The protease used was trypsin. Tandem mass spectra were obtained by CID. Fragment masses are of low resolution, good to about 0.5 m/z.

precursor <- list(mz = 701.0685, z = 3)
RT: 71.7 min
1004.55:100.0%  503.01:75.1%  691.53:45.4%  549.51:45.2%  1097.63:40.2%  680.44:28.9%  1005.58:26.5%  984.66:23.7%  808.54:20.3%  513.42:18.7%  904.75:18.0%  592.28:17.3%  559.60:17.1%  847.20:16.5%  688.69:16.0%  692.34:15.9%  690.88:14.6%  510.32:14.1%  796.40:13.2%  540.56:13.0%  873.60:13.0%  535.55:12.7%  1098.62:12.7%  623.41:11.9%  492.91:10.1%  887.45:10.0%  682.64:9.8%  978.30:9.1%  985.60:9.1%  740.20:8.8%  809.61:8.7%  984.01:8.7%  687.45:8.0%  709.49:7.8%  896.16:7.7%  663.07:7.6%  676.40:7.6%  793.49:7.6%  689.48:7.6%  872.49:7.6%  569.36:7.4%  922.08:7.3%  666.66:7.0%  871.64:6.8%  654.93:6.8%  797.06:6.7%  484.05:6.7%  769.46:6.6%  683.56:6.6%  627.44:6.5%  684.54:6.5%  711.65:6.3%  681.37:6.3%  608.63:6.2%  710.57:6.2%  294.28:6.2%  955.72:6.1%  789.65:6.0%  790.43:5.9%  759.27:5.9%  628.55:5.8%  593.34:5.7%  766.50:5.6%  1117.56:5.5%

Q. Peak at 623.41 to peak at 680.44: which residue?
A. Gap of 57.03 observed, consistent with residue mass 57.02 for glycine (G).

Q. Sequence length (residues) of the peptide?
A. It contains 19 residues.

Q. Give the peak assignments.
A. [(294.28, "y2 +FK"), (510.32, "y4 +TD"), (623.41, "y5 +I"), (680.44, "y6 +G"), (793.49, "y7 +I"), (1004.55, "y9 +PN"), (503.01, "y9++"), (1117.56, "y10 +L"), (559.60, "y10++"), (569.36, "b5"), (769.46, "b7 +EA"), (984.66, "b9 +SQ"), (492.91, "b9++"), (1097.63, "b10 +L"), (549.51, "b10++"), (654.93, "b12++ +PN"), (711.65, "b13++ +I"), (740.20, "b14++ +G"), (796.40, "b15++ +I"), (847.20, "b16++ +T"), (904.75, "b17++ +D"), (540.56, "b10-H2O++"), (978.30, "b18++ or y18-H2O++"), (681.37, "y6 M+1"), (985.60, "b9 M+1"), (1005.58, "y9 M+1"), (1098.62, "b10 M+1")]

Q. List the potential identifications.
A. KLITLEASQLPNIGITDFK [high, 99%]

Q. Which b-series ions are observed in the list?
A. b5, b7, b9, b10, b12, b13, b14, b15, b16 and b17.

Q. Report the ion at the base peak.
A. It is y9 at m/z 1004.55: the last 9 residues (PNIGITDFK), charge 1+.

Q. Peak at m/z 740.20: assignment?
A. The peak at m/z 740.20 is b14++: the first 14 residues (KLITLEASQLPNIG), charge 2+.